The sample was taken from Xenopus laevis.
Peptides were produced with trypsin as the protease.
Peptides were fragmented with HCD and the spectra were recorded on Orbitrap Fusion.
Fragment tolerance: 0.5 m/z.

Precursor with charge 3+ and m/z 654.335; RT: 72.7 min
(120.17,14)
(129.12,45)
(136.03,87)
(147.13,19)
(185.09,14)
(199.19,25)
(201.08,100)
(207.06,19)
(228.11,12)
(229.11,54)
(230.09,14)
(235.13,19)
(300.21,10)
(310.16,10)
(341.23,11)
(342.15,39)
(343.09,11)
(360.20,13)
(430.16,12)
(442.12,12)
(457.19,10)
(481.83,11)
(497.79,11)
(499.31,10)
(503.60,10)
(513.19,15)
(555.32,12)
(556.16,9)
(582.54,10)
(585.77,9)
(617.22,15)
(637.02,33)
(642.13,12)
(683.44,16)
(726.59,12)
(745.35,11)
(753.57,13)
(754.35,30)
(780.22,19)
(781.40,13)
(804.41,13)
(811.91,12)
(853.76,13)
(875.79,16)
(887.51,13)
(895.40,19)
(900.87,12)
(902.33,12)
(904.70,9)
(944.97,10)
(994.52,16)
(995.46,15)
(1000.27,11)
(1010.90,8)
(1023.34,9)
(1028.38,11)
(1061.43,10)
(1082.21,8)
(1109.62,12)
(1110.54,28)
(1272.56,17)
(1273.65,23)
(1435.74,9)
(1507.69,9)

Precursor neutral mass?
Result 1959.983 Da; calc: (m/z − 1.00728) × 3.

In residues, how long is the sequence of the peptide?
16 amino acid residues.

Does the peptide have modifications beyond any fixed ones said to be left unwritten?
The answer is no.

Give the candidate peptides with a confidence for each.
DLLIAYYDVDYEKNVK
Confidence in the match: confident

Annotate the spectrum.
y(1)+ (147.13) | y(3)+ (360.20) | y(5)+ (617.22) | y(7)+ (895.40) | y(8)+ (994.52) | y(8)++ (497.79) | y(9)+ (1109.62) | y(9)++ (555.32) | y(10)+ (1272.56) | y(10)++ (637.02) | y(11)+ (1435.74) | y(12)++ (754.35) | b(2)+ (229.11) | b(3)+ (342.15) | y(1)-H2O+ (129.12) | a(2)+ (201.08) | y(2)-H2O+ or b(4)++ (228.11) | imm Y (136.03)